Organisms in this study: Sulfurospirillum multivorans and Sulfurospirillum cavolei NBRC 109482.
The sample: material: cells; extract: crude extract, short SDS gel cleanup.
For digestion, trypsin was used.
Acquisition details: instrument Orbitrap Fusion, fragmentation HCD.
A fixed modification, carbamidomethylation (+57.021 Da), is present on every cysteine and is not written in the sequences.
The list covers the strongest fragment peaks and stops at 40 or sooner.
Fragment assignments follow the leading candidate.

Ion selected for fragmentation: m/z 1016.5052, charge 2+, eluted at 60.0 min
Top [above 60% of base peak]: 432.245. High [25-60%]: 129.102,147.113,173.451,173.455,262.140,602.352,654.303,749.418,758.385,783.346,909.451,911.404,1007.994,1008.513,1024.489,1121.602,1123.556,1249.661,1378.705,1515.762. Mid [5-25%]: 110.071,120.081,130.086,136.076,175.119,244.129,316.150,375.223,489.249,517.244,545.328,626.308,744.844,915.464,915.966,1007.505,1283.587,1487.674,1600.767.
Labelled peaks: 110.071 -> imm(H); 120.081 -> imm(F); 129.102 -> y1-H2O; 130.086 -> y1-NH3; 147.113 -> y1; 244.129 -> y2-H2O; 262.140 -> y2; 375.223 -> y3; 432.245 -> y4; 489.249 -> a5; 517.244 -> b5; 545.328 -> y5; 602.352 -> y6; 626.308 -> a6; 654.303 -> b6; 749.418 -> y7; 758.385 -> y13++; 783.346 -> b7; 909.451 -> y8; 911.404 -> b8; 915.464 -> y16++; 915.966 -> y16++ M+1; 1007.505 -> parent-H2O++; 1007.994 -> parent-NH3++; 1008.513 -> y9; 1024.489 -> b9; 1121.602 -> y10; 1123.556 -> b10; 1249.661 -> y11; 1283.587 -> b11; 1378.705 -> y12; 1487.674 -> b13; 1515.762 -> y13; 1600.767 -> b14
Top candidate: MASNLHEQIVCFGIGIDK
Assignment confidence: 0.99
Could also be: -
Chemical formula: C88H142N24O27S2
Monoisotopic mass: 2030.9918 Da
Precursor error: +2.0 ppm
Matched intensity: 89%
Backbone bonds with an ion: 14 of 17
Protein match: Glycosyltransferase (SMUL_2093, A0AA86APP2)
Location: 231-248
Species: Sulfurospirillum multivorans
Order not fixed by the main ion series: M1-A2, S3-L5